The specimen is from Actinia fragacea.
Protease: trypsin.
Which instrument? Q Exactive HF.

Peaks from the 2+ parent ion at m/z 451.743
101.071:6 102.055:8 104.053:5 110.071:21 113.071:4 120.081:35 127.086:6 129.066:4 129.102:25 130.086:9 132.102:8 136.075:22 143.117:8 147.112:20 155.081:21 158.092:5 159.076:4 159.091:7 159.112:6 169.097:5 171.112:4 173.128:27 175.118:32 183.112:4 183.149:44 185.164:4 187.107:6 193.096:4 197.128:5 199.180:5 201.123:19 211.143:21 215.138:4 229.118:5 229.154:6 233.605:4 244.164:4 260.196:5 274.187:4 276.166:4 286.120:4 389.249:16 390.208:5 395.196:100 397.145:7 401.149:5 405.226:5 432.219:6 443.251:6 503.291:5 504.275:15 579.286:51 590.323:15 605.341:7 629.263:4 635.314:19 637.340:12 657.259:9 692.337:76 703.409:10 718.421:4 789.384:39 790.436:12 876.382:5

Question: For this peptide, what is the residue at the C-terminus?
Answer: That is arginine (R).

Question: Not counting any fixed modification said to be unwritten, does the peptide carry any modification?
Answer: No modifications to list.

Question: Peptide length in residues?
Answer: Peptide length = 8 residues.

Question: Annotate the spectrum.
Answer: 104.053: immonium M; 127.086: internal PG-CO; 155.081: internal PG; 158.092: y(1)-NH3; 175.118: y(1); 183.149: a(2); 197.128: internal LT-H2O; 201.123: internal DL-CO; 211.143: b(2); 215.138: internal LT; 229.118: internal DL; 276.166: y(2); 286.120: internal PGM; 389.249: y(3); 395.196: y(7)++; 401.149: internal PGMD; 504.275: y(4); 635.314: y(5); 692.337: y(6); 789.384: y(7)

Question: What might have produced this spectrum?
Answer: IPGMDLTR (99%)